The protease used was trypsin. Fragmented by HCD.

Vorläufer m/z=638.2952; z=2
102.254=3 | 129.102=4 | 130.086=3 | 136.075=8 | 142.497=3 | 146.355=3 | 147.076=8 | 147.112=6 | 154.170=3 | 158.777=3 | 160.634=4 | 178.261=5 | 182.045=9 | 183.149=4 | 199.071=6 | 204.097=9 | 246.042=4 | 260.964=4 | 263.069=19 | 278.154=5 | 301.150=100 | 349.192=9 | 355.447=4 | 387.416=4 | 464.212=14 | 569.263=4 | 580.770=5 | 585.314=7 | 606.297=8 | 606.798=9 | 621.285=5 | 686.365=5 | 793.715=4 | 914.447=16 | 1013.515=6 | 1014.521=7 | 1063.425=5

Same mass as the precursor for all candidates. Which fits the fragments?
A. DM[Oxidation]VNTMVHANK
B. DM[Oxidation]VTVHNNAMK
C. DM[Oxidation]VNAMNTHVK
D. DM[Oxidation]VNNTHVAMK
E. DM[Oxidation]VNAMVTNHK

Choice D (DM[Oxidation]VNNTHVAMK).

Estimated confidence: 99%
Peak identities: y1-H2O (129.10), y1-NH3 (130.09), y1 (147.11), b2-CH4SO (199.07), b2 (263.07), y2 (278.15), y3 (349.19), b8^2+ (464.21), y10^2+ (580.77), y5 (585.31), precursor-CH4SO^2+ (606.30), precursor-CH4SO^2+ iso1 (606.80), y6 (686.37), y8 (914.45), y9 (1013.52), y9 iso1 (1014.52)